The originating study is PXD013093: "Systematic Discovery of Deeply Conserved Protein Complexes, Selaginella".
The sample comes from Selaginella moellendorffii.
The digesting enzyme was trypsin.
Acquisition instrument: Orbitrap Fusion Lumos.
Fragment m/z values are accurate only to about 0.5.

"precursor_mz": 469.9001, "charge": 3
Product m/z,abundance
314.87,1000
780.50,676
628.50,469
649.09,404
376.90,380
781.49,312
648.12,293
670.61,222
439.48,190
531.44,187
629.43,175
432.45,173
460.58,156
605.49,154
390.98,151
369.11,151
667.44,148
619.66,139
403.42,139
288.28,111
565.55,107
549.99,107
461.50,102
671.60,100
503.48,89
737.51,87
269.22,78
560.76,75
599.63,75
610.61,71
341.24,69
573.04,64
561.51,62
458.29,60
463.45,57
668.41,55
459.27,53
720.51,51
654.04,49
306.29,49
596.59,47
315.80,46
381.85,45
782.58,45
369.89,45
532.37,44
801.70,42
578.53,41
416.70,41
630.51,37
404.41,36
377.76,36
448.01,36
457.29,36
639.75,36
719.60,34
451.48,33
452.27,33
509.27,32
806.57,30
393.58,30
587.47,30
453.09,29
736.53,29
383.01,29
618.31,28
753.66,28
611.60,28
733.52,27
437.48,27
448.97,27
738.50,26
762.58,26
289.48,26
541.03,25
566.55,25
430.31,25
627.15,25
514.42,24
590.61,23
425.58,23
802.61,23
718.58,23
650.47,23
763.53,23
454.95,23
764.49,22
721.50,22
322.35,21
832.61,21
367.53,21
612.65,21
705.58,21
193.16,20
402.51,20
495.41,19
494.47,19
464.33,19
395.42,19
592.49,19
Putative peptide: GIEHDDLPQDLR (99%)
Formula: C59H94N18O22
Calculated monoisotopic mass: 1406.6790 Da
Precursor error: -0.4 ppm
Matched intensity: 44%
Bond coverage: 6 of 11
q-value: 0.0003
Assigned peaks: 288.28 [y2 +LR], 403.42 [y3 +D], 531.44 [y4 +Q], 628.50 [y5 +P], 314.87 [y5²⁺], 619.66 [y10²⁺], 667.44 [b6], 780.50 [b7 +L], 390.98 [b7²⁺], 439.48 [b8²⁺ +P], 503.48 [b9²⁺ +Q], 404.41 [y3 isotope], 532.37 [y4 isotope], 629.43 [y5 isotope], 668.41 [b6 isotope], 781.49 [b7 isotope]